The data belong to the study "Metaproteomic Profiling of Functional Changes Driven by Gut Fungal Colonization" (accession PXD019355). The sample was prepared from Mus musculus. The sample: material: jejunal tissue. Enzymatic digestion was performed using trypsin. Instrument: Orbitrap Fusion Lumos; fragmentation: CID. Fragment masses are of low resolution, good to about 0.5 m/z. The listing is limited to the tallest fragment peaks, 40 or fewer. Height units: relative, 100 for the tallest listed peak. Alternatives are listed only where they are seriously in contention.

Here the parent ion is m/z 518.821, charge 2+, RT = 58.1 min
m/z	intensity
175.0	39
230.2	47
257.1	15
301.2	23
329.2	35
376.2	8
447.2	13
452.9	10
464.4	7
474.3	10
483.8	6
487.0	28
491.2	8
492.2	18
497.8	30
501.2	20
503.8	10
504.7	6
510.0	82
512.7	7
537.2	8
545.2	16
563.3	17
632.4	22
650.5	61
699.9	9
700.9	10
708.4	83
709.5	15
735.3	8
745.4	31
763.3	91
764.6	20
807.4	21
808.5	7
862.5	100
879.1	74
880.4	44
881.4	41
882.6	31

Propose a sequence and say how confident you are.
#1 (+229.16)-VYASIVR	99%

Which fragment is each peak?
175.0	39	y1
230.2	47	n/a
257.1	15	y2-NH3
301.2	23	a1
329.2	35	b1
376.2	8	n/a
447.2	13	n/a
452.9	10	n/a
464.4	7	a2
474.3	10	y4 or b2-H2O
483.8	6	n/a
487.0	28	n/a
491.2	8	n/a
492.2	18	b2
497.8	30	n/a
501.2	20	n/a
503.8	10	n/a
504.7	6	n/a
510.0	82	p-H2O^2+
512.7	7	n/a
537.2	8	n/a
545.2	16	b3-H2O or y5
563.3	17	b3
632.4	22	b4-H2O
650.5	61	b4
699.9	9	n/a
700.9	10	n/a
708.4	83	y6
709.5	15	y6 13C
735.3	8	a5
745.4	31	b5-H2O
763.3	91	b5
764.6	20	n/a
807.4	21	n/a
808.5	7	n/a
862.5	100	b6
879.1	74	n/a
880.4	44	n/a
881.4	41	n/a
882.6	31	n/a

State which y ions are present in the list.
y1 and y6.

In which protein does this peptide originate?
Lactase/phlorizin hydrolase (Lct, F8VPT3), residues 1834 to 1840.